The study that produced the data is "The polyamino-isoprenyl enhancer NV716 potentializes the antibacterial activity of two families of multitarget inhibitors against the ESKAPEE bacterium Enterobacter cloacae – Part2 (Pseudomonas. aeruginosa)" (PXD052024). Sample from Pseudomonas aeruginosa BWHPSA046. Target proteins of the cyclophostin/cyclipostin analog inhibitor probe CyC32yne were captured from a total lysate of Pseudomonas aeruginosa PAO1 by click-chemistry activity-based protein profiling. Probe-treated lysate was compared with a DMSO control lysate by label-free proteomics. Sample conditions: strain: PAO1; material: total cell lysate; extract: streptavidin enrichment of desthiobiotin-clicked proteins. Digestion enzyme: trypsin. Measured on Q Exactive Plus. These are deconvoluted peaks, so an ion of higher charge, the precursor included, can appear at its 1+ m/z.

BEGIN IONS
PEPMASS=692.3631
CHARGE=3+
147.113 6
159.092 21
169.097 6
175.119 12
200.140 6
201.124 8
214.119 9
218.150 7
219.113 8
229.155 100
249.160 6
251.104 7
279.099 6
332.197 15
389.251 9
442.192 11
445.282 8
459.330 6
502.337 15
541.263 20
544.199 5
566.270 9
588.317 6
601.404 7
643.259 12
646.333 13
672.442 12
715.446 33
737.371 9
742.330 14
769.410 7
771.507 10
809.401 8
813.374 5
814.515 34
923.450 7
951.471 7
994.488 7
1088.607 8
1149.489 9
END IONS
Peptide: DDQQGVVAGDYIVNVLK[Carbamyl]AK
Assignment confidence: 90%
Modifications: carbamylation on K17
Theoretical neutral mass: 2074.0695 Da
Precursor error: -1.0 ppm
Matched intensity: 29%
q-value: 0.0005
Protein match: Amino acid binding protein (PA4913, Q9HUQ0)
Precursor neutral mass: 2074.067 Da
Residues whose order the peaks leave open: D1-G5, G9-I12
Marked peaks: y1 147.113; y2-H2O 200.140; y2-NH3 201.124; y2 218.150; y3 389.251; y4 502.337; b5 544.199; y5 601.404; y6 715.446; b7 742.330; b8 813.374; y7 814.515